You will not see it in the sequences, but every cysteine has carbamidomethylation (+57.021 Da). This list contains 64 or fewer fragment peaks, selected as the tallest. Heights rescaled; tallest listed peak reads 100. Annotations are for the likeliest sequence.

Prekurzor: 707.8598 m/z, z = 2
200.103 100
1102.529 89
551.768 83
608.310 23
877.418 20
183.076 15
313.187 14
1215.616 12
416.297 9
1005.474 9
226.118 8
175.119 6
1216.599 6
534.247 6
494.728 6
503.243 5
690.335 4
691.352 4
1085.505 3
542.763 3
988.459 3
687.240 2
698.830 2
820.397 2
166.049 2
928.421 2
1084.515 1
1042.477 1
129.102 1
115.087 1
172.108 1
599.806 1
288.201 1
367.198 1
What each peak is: 172.108: a2; 175.119: y1; 183.076: b2-NH3; 200.103: b2; 226.118: internal PQ; 288.201: y2; 313.187: b3; 416.297: y3; 494.728: y8-NH3^2; 503.243: y8^2; 542.763: y9-H2O^2; 551.768: y9^2; 608.310: y10^2; 687.240: internal PQGECD; 691.352: y5; 820.397: y6; 877.418: y7; 1005.474: y8; 1084.515: y9-H2O; 1085.505: y9-NH3; 1102.529: y9; 1215.616: y10
Best hit: AQLPQGECDKLR - very strong, 99%
Mods: only the fixed ones | Chemical formula: C58H99N19O20S | Calculated mass: 1413.7034 Da | Error: +1.1 ppm | Intensity explained: 93% | Cleavages seen: 9 of 11 | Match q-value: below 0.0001 | Protein match: Heat shock 70 kDa protein cognate 5 (A0A7M7LL53) | Residues: 606-617 | Taxon: Nasonia vitripennis | Measured neutral mass: 1413.705 Da | Stretches of unproven order: A1-Q2, C8-D9

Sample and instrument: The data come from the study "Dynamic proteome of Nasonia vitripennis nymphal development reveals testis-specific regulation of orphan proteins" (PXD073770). Sample species: Nasonia vitripennis. Proteins were subjected to digestion with trypsin. MS used: Q Exactive HF.